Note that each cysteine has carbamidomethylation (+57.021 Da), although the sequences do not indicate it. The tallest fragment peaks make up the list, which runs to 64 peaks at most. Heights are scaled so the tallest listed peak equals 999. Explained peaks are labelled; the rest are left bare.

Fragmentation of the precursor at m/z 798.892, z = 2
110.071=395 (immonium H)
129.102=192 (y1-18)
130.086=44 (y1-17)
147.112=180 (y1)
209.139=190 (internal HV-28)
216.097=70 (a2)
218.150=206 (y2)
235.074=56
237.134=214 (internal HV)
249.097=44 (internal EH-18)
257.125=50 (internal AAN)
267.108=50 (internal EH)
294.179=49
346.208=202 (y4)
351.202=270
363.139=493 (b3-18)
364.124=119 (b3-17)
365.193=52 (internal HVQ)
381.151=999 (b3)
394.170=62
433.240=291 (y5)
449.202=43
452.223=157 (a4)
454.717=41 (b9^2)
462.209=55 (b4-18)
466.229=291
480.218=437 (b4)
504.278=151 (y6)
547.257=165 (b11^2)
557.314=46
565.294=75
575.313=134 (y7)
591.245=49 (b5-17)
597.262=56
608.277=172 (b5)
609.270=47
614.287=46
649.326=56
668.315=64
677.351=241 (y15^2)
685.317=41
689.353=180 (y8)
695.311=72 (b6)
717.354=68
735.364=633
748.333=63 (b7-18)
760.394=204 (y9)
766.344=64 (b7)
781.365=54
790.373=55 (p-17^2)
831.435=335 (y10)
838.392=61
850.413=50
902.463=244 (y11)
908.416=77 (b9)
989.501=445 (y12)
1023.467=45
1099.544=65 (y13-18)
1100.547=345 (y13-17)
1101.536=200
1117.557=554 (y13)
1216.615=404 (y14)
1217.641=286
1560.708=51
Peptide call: NEHVQSAAANAASGAAK
How sure: almost certain
PTMs: none
Molecular formula: C64H105N23O25
Matched intensity: 76%
Bond coverage: 14 of 16
Organism: Mytilus edulis
Residues the ladder does not order: N1-E2, G14-A15

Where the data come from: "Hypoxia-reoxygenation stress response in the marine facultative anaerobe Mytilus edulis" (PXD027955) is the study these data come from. The sample material stems from Mytilus edulis. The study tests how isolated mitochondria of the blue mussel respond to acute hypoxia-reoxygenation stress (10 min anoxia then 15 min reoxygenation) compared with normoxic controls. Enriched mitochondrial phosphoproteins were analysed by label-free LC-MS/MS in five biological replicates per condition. Sample conditions: material: digestive gland mitochondria; extract: phosphoprotein enrichment; treatment: hypoxia-reoxygenation (10 min anoxia, 15 min reoxygenation). Digestion: trypsin. MS/MS acquired on Q Exactive.